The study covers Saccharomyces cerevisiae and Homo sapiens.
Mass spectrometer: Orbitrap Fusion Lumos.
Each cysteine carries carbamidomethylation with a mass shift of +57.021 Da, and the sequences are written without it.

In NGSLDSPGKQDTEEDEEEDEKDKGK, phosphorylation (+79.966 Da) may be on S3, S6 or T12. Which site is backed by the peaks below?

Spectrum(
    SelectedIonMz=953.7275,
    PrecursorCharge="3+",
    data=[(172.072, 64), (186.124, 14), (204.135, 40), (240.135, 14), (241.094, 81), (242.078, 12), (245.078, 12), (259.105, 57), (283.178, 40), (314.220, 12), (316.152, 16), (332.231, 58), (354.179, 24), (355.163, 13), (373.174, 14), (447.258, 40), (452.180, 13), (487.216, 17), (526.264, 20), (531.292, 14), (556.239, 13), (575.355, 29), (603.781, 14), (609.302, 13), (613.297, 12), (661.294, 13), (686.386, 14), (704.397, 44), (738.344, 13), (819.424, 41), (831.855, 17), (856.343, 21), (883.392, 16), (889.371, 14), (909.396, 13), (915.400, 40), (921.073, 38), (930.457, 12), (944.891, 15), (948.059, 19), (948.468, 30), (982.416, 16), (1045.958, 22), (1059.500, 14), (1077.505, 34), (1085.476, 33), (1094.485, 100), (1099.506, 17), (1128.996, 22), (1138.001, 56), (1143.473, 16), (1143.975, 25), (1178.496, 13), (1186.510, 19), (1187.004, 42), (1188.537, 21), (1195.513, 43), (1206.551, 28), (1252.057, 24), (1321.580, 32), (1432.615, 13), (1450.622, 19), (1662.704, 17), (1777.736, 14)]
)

Localization to T12 is in line with b11 at 1099.506 and y19++ at 1143.473; localization to S6 is not. Compatible with b3 at 259.105, b5 at 487.216 and b11 at 1099.506: T12. Not compatible: S3. Site assignment: T12 (NGSLDSPGKQDT(ph)EEDEEEDEKDKGK).

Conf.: 0.99
Identified fragments:
204.135,y2
332.231,y3
447.258,y4
575.355,y5
704.397,y6
819.424,y7
948.468,y8
1077.505,y9
1206.551,y10
603.781,y10++
1321.580,y11
661.294,y11++
1450.622,y12
1143.473,y19++
172.072,b2
259.105,b3
487.216,b5
1099.506,b11
186.124,y2-H2O
314.220,y3-H2O
686.386,y6-H2O
930.457,y8-H2O
1059.500,y9-H2O
1188.537,y10-H2O
1432.615,y12-H2O
1662.704,y14-H3PO4
831.855,y14-H3PO4++
1777.736,y15-H3PO4
889.371,y15-H3PO4++
1045.958,y18-H3PO4++
1094.485,y19-H3PO4++
1138.001,y20-H3PO4++
1195.513,y21-H3PO4++
1252.057,y22-H3PO4++
241.094,b3-H2O
242.078,b3-NH3
354.179,b4-H2O
355.163,b4-NH3
556.239,b6-H2O
921.073,precursor-H3PO4+++
948.059,precursor-NH3+++
245.078,int ED
283.178,int PGK
316.152,int SLD
373.174,int DEK
526.264,int PGKQD
1143.975,y19++ iso1